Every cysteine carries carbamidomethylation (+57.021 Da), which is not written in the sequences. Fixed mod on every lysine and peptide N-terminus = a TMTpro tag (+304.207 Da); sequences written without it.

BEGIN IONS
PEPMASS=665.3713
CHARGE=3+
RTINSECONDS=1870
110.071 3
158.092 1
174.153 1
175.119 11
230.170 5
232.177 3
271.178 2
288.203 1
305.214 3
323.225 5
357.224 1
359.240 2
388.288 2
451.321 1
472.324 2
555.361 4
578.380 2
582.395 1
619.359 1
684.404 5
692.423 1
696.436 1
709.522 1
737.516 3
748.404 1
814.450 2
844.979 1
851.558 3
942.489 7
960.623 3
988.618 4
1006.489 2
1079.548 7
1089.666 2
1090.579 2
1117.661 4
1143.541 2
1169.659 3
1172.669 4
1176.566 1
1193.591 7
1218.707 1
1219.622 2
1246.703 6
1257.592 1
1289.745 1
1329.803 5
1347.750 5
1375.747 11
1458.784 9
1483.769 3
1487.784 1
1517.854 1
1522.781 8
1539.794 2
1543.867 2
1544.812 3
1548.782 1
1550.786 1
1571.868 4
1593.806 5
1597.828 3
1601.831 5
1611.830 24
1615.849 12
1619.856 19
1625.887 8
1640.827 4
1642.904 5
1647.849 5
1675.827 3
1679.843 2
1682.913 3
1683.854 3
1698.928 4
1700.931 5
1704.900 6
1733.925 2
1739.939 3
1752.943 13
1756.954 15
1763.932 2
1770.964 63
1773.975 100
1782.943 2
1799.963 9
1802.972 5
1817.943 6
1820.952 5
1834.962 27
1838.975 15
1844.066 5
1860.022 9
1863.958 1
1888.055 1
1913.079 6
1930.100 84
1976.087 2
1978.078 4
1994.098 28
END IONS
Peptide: KNHEEEM[Oxidation]LALR, 0.90
PTMs: oxidation on M7 | Molecular formula: C73[13C]14H146N20[15N]4O26S | Calculated monoisotopic mass: 1993.0912 Da | Mass error: +0.4 ppm | Explained intensity: 23% | Cleavages seen: 10 of 10 | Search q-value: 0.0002 | Order taken from the database: none
Assignments:
175.119  y1
288.203  y2
359.240  y3
472.324  y4
619.359  y5
748.404  y6
1006.489  y8
1143.541  y9
1257.592  y10
737.516  b1
851.558  b2
988.618  b3
1117.661  b4
1246.703  b5
1375.747  b6
1522.781  b7
158.092  y1-NH3
271.178  y2-NH3
555.361  y5-CH4SO
684.404  y6-CH4SO
942.489  y8-CH4SO
1079.548  y9-CH4SO
1193.591  y10-CH4SO
1458.784  b7-CH4SO
1571.868  b8-CH4SO
1642.904  b9-CH4SO
1802.972  b10-NH3
709.522  a1
960.623  a3
1089.666  a4
1218.707  a5
1347.750  a6
1994.098  prec
110.071  H immonium
305.214  cleaved tag

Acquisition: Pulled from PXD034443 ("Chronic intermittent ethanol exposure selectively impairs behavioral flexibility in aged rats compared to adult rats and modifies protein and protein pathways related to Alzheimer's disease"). Species sampled: Rattus norvegicus. Sample conditions: material: hippocampus; time: aged (70 weeks old at start); tmt mix: ethanol gavage and water gavage rats; fraction: 23. Proteolytic enzyme: trypsin. MS/MS acquired on Q Exactive HF.